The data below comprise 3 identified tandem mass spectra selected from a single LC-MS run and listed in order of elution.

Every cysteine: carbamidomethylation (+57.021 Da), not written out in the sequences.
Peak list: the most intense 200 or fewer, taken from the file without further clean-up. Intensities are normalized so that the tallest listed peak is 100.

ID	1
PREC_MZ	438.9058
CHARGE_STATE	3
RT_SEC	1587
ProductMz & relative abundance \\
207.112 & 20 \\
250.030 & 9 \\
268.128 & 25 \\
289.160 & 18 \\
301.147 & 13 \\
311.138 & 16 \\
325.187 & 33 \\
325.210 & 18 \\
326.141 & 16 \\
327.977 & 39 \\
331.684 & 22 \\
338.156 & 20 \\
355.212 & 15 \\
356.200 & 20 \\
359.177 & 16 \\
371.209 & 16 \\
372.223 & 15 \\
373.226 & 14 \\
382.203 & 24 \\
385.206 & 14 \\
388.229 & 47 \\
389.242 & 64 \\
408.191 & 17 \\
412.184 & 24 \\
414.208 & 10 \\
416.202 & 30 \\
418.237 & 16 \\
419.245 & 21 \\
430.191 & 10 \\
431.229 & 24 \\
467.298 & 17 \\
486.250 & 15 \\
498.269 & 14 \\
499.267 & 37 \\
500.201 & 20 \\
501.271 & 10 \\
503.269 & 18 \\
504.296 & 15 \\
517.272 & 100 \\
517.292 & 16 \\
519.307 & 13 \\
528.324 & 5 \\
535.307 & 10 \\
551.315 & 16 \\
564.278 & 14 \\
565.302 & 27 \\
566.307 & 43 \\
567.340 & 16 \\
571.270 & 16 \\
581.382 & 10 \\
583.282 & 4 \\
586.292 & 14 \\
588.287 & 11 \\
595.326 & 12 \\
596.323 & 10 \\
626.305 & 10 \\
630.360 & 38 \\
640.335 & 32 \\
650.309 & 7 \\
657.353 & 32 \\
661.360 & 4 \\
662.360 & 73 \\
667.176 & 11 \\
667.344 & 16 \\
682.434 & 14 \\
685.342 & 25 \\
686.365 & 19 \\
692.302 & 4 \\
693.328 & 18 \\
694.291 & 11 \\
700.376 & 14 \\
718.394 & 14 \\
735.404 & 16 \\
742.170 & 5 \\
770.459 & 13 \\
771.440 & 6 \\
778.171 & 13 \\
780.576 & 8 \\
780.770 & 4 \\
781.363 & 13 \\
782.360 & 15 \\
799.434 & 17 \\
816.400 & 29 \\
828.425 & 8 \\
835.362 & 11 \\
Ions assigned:
mz,ion
301.15,b3
371.21,y4-17
382.20,b4-18
388.23,y4
499.27,y5-18
517.27,y5
630.36,y6
657.35,a7
667.34,b7-18
685.34,b7
Sequence: GDKVVGEIEGVGR [0.90]
Mods: none
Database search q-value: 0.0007

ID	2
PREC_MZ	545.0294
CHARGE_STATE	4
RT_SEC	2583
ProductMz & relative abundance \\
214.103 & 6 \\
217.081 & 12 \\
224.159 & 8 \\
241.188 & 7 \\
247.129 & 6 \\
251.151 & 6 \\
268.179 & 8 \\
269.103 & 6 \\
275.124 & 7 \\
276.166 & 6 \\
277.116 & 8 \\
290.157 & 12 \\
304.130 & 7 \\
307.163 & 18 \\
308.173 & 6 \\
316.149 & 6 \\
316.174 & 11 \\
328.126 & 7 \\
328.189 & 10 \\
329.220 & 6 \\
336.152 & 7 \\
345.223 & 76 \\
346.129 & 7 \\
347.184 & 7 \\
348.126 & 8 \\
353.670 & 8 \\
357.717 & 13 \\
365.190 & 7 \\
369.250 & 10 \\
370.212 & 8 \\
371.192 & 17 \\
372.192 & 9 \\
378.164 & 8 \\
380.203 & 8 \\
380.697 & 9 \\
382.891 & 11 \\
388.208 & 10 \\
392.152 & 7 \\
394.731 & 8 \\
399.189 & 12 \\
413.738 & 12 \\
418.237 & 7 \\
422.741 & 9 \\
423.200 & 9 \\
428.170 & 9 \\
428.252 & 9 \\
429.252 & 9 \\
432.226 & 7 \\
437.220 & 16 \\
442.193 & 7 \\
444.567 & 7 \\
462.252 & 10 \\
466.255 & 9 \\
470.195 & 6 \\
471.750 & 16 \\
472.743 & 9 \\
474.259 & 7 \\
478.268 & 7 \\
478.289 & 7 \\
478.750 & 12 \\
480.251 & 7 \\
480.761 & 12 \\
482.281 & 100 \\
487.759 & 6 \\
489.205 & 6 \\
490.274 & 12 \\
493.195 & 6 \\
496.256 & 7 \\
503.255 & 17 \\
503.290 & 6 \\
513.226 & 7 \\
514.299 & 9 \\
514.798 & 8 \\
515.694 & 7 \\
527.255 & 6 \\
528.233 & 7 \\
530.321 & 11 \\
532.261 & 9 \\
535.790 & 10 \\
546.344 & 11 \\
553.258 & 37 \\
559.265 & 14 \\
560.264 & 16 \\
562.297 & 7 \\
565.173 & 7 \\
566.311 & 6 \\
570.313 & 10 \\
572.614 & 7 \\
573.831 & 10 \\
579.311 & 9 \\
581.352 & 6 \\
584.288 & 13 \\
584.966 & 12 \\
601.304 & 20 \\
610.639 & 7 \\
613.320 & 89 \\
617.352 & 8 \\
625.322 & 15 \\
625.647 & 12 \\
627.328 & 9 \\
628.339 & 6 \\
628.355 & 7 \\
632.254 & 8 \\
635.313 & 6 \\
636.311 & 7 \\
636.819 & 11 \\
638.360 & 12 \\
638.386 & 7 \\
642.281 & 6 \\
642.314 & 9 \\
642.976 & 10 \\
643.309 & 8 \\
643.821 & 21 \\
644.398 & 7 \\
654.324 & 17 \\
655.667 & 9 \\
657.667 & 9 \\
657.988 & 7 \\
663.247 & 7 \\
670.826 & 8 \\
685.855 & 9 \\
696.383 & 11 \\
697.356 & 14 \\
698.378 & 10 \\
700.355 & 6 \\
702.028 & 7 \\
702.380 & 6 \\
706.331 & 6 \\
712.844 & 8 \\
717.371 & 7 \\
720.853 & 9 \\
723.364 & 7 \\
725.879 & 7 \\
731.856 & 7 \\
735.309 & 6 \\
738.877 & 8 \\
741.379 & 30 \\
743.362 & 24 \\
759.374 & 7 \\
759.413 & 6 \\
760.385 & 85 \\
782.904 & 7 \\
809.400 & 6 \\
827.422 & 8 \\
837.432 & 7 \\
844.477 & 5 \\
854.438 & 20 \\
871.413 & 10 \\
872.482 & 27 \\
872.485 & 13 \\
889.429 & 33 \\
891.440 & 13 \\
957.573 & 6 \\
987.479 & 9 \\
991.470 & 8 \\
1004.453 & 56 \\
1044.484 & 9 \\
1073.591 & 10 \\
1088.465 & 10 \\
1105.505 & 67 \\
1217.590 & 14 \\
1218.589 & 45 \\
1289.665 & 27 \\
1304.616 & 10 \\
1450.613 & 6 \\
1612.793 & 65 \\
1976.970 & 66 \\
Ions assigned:
mz,ion
217.08,TD internal
247.13,HH-28 internal
251.15,LH internal
269.10,MH internal
275.12,HH internal
277.12,EF internal
307.16,y5(2+)
308.17,HGL internal
345.22,y3
365.19,NLH internal
371.19,b7-18(2+)
380.20,b7(2+)
380.70,y6(2+)
388.21,LHH internal
428.25,b4
471.75,b9-17(2+)
480.25,b9(2+)
482.28,y4
553.26,y9(2+)
613.32,y5
635.31,b17(3+)
636.31,b12-17(2+)
636.82,b12-17(2+) iso1
697.36,y18(3+)
700.36,b13-18(2+)
741.38,b7-18
743.36,y6-17
759.37,b7
760.39,y6
844.48,a8
871.41,y7-18
872.48,b8
889.43,y7
1004.45,y8
1088.47,y9-17
1105.51,y9
1218.59,y10
1612.79,y14
1976.97,y17
Sequence: SLNLHHGLSITDEFMHAVR [0.99]
Mods: none
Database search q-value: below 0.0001

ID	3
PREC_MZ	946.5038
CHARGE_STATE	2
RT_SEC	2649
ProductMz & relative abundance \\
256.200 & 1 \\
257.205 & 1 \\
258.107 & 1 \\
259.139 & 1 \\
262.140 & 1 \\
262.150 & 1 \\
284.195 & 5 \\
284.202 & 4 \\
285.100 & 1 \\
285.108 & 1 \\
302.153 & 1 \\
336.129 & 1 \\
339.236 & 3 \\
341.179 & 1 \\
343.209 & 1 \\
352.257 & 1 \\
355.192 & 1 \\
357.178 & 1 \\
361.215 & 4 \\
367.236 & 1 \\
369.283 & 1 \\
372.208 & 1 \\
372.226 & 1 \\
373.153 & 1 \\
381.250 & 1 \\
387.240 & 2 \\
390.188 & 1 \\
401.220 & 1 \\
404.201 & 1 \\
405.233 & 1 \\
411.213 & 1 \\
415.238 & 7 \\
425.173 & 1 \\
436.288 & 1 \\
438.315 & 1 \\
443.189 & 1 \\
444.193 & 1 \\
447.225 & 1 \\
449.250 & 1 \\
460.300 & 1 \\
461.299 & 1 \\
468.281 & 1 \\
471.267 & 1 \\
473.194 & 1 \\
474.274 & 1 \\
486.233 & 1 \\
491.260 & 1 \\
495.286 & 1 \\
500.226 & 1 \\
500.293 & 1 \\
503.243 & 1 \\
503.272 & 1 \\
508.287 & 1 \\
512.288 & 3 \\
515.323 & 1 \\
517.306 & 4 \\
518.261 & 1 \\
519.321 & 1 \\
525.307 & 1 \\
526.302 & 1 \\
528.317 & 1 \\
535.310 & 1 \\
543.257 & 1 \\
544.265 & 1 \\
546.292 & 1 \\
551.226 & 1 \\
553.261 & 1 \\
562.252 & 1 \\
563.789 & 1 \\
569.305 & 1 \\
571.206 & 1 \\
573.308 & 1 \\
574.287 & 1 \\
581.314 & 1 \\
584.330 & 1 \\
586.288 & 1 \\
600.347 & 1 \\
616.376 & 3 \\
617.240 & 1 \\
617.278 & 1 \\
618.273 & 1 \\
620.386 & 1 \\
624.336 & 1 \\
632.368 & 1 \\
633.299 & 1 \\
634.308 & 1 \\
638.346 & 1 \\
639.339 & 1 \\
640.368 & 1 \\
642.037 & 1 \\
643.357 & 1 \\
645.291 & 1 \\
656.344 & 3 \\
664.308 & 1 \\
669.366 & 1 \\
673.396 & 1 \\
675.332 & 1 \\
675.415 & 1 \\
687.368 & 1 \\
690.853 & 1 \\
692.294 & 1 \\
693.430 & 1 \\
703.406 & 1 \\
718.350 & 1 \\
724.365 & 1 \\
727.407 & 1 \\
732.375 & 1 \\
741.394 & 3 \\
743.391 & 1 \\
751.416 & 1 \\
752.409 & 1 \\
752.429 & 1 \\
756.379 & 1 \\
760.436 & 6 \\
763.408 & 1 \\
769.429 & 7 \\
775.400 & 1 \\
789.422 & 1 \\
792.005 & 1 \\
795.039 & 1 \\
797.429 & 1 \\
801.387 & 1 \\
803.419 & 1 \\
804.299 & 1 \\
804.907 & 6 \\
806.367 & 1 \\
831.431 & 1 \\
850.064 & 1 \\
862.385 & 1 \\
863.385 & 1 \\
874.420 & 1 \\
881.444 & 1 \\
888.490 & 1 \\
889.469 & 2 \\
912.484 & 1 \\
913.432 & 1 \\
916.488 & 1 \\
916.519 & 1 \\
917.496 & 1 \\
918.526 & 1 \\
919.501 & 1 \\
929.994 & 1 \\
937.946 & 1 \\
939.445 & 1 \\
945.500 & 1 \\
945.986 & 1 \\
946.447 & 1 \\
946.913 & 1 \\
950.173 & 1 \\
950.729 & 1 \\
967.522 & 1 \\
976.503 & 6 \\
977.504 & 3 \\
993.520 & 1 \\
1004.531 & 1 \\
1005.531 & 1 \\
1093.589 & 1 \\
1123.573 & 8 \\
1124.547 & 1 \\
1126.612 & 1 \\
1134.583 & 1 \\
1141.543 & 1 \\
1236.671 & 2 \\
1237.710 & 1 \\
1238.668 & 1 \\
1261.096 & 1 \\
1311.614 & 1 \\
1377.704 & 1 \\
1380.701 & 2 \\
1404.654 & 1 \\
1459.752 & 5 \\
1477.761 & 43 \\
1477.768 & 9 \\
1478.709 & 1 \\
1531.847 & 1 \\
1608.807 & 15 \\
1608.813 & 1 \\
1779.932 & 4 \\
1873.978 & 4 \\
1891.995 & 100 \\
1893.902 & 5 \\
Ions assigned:
mz,ion
256.20,a3
262.15,y2
284.20,b3
302.15,GIM internal
343.21,y3-18
361.22,y3
373.15,MPGS internal
387.24,a4
415.24,b4
512.29,b5
517.31,y5
569.31,b6
616.38,y6
656.34,b7
690.85,y14(2+)
703.41,y7
743.39,y8-17
751.42,b8-18
760.44,y8
769.43,b8
804.91,y16(2+)
881.44,y18-17(2+)
889.47,y9
916.49,b9
976.50,y10
977.50,y10 iso1
1123.57,y11
1236.67,y12
1380.70,y14
1459.75,y15-18
1477.77,y15
1608.81,y16
1892.00,p
Sequence: IGIMPGSIFSEGSVGVVSR [0.99]
Mods: none
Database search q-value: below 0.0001

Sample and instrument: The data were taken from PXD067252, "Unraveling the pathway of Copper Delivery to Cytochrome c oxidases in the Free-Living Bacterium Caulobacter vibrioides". Organism of origin: Caulobacter vibrioides NA1000. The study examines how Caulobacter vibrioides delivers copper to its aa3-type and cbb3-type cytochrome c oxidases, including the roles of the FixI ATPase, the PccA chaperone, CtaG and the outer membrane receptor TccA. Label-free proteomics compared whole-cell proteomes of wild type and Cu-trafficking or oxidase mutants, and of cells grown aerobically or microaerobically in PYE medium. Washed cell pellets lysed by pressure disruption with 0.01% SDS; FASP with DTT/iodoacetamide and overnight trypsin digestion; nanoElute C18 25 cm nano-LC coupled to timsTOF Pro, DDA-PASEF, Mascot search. Sample details: strain: NA1000; material: whole cells. Protein cleavage by trypsin. MS/MS acquired on timsTOF Pro.